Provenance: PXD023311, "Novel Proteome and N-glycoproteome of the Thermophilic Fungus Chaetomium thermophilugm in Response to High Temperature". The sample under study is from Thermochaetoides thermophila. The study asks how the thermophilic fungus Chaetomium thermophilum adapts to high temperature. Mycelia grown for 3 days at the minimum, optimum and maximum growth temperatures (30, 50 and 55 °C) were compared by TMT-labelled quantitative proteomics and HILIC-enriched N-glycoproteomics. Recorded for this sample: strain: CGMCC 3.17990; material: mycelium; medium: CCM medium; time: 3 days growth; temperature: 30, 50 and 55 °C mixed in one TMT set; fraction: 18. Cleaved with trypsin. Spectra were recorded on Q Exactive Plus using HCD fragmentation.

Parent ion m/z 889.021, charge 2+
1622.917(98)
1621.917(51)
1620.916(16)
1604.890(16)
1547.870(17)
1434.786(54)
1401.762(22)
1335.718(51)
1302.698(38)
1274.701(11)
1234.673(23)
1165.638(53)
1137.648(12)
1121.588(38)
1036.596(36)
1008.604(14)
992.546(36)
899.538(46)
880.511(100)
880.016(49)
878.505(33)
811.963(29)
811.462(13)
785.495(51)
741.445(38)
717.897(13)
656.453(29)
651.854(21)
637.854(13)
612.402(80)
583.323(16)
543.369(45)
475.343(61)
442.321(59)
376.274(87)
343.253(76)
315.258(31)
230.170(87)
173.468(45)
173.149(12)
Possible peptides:
1. (+229.16)-IVTLENHEHVK(+229.16) (prob. 99%)
Formula: C74[13C]8H135N19[15N]2O22
Monoisotopic mass: 1776.0300 Da
Matched intensity: 81%
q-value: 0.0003
From protein: Inhibitor I9 domain-containing protein (CTHT_0030080, G0S3P0)
Position in protein: 50-60
Organism: Chaetomium thermophilum
Order not fixed by the main ion series: none
Fragment assignments: whole tag = 230.170, a1 = 315.258, b1 = 343.253, y1 = 376.274, b2 = 442.321, y2 = 475.343, b3 = 543.369, b8^2+ = 583.323, y3 = 612.402, b9^2+ = 651.854, b4 = 656.453, y10^2+ = 717.897, y4 = 741.445, b5 = 785.495, y5 = 878.505, prec-H2O^2+ = 880.016, prec-NH3^2+ = 880.511, b6 = 899.538, y6 = 992.546, a7 = 1008.604, b7 = 1036.596, y7 = 1121.588, a8 = 1137.648, b8 = 1165.638, y8 = 1234.673, a9 = 1274.701, b9 = 1302.698, y9 = 1335.718, b10 = 1401.762, y10 = 1434.786